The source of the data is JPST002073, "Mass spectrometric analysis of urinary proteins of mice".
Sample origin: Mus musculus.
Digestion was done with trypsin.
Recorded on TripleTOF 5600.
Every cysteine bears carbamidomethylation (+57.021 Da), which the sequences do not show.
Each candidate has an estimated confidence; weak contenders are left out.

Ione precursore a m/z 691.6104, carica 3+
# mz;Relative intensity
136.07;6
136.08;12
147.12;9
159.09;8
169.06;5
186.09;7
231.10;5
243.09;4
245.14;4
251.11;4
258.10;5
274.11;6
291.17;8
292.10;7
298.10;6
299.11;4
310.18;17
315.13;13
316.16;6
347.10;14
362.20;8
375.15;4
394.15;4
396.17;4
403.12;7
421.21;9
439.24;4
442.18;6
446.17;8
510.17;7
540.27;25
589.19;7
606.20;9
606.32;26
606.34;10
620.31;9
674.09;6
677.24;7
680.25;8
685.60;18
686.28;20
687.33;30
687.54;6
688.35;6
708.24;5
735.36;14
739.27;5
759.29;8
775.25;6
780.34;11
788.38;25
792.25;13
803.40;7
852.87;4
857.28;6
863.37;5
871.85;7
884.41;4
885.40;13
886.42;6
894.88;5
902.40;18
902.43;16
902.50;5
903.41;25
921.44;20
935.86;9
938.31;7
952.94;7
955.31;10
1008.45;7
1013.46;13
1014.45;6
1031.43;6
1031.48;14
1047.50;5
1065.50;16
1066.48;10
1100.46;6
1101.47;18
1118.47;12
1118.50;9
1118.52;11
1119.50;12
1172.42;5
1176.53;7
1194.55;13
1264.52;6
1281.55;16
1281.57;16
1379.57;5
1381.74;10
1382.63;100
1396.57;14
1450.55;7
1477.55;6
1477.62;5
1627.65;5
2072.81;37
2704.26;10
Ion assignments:
* 147.12 = y1 +K
* 540.27 = y4 +TEY
* 687.33 = y5 +F
* 788.38 = y6 +T
* 902.43 = y7 +N
* 1031.48 = y8 +E
* 1118.50 = y9 +S
* 1281.57 = y10 +Y
* 1396.57 = y11 +D
* 1627.65 = y13 +CA
* 186.09 = b2 +GQ
* 315.13 = b3 +E
* 446.17 = b4 +M
* 606.20 = b5 +C
* 677.24 = b6 +A
* 792.25 = b7 +D
* 955.31 = b8 +Y
* 421.21 = y3-H2O
* 884.41 = y7-H2O
* 885.40 = y7-NH3
* 1013.46 = y8-H2O
* 1014.45 = y8-NH3
* 1101.47 = y9-NH3
* 1264.52 = y10-NH3
* 1379.57 = y11-NH3
* 935.86 = y15-NH3^2
* 169.06 = b2-NH3
* 298.10 = b3-NH3
* 775.25 = b7-NH3
* 938.31 = b8-NH3
* 685.60 = precursor-H2O^3
* 2072.81 = precursor
* 510.17 = int. CADY
* 136.07 = Imm-Y
* 1119.50 = y9 M+1
Proposed sequence: GQEMCADYSENTFTEYK (confidence 0.99)
Modifications: only the fixed ones
Elemental formula: C87H125N21O34S2
Mass error: -2.2 ppm
Matched intensity: 39%
Cleavages seen: 13 of 16
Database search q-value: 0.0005
Order taken from the database: G1-Q2, T14-Y16